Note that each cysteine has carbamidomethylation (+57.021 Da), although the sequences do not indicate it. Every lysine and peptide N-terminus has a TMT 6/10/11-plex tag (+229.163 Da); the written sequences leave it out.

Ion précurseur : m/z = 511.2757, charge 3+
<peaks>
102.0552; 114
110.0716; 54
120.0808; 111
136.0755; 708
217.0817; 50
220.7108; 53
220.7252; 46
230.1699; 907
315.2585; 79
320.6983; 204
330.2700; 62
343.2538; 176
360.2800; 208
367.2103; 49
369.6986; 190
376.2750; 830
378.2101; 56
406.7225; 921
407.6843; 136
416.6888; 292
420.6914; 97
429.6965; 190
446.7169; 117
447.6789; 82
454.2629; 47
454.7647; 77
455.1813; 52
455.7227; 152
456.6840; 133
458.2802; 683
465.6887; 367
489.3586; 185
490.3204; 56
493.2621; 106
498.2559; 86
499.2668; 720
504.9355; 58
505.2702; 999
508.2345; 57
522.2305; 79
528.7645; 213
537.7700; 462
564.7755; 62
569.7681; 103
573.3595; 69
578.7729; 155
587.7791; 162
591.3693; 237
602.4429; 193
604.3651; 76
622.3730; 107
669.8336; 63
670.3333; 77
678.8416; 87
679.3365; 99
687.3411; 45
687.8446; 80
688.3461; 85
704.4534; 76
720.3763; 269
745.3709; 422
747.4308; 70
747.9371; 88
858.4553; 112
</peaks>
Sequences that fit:
1. IDFDGDLLK + a calcium ion in place of two protons (+37.947 Da) (site open) (90%)
Protein: Trigger factor (tig, A0A6P1ZGE1)
Protein positions: 90-98
Peaks accounted for:
y1	376.2750
y2	489.3586
y3	602.4429
y4++	378.2101
y5++	406.7225
y7++	537.7700
b1	343.2538
b2	458.2802
b4	720.3763
y4-NH3++	369.6986
y6-NH3++	455.7227
y7-H2O++	528.7645
a1	315.2585
p-H2O+++	505.2702
imm F	120.0808
tag ion	230.1699

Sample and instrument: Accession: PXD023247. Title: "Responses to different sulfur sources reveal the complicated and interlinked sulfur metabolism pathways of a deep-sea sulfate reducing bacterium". This sample is of Oceanidesulfovibrio marinus origin. Recorded for this sample: run type: fraction series; strain: CS1; material: cells. Protease: trypsin. Acquired on Q Exactive Plus with HCD.